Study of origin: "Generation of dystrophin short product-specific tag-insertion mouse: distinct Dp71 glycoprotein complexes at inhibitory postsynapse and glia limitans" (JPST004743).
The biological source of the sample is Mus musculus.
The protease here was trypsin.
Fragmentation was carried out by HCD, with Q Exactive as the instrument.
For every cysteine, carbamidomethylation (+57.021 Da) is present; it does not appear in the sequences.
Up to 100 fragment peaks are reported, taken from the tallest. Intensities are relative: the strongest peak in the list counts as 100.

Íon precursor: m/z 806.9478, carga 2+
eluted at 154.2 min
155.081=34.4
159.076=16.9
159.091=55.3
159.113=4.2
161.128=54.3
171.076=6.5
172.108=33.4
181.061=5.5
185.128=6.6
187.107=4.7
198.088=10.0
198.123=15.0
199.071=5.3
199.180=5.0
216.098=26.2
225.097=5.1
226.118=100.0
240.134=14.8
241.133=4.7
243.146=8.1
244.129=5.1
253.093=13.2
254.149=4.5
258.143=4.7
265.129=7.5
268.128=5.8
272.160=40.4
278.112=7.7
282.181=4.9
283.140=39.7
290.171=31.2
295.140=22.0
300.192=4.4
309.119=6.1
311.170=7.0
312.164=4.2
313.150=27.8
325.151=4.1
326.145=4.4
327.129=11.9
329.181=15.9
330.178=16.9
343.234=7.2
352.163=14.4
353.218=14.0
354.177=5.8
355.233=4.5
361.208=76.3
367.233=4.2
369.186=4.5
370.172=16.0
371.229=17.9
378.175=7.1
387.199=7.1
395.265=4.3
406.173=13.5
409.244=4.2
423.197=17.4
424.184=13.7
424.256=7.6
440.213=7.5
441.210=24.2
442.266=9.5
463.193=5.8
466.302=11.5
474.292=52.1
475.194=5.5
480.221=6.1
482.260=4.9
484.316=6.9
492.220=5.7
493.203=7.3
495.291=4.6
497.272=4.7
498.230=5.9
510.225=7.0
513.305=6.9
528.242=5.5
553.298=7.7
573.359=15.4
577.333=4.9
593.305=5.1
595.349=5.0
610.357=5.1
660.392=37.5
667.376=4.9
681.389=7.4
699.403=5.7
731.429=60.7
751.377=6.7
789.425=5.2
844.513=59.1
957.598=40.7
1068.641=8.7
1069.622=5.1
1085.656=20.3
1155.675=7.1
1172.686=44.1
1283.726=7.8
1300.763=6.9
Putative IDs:
* SAGPQSQLLASVIAE[+14.0157]K [45%]
* SAGPQSQLLASVIAEK[+14.0157] [45%]
Localization is not certain.
Species: Mus musculus
Observed mass: 1611.881 Da
Identified fragments for the leading candidate: {"y2": 290.171, "y3": 361.208, "y4": 474.292, "y5": 573.359, "y6": 660.392, "y7": 731.429, "y8": 844.513, "y9": 957.598, "y10": 1085.656, "y11": 1172.686, "y13²⁺": 699.403, "b2": 159.076, "b3": 216.098, "b4": 313.150, "b5": 441.210, "b6": 528.242, "y2-H2O": 272.160, "y12-NH3": 1283.726, "b3-H2O": 198.088, "b4-H2O": 295.140, "b5-H2O": 423.197, "b5-NH3": 424.184, "b6-H2O": 510.225, "b8-H2O": 751.377, "internal GP": 155.081, "internal SV-CO": 159.113, "internal LA": 185.128, "internal SV": 187.107, "internal PQ-CO": 198.123, "internal PQ": 226.118, "internal ASV-H2O": 240.134, "internal ASV": 258.143, "internal SVI-H2O": 282.181, "internal GPQ": 283.140, "internal SVI": 300.192, "internal SQL-H2O": 311.170, "internal SQL": 329.181, "internal AGPQ": 354.177, "internal QLL": 355.233, "internal GPQS": 370.172, "internal LASV": 371.229, "internal SQLL": 442.266, "internal PQSQLL": 667.376}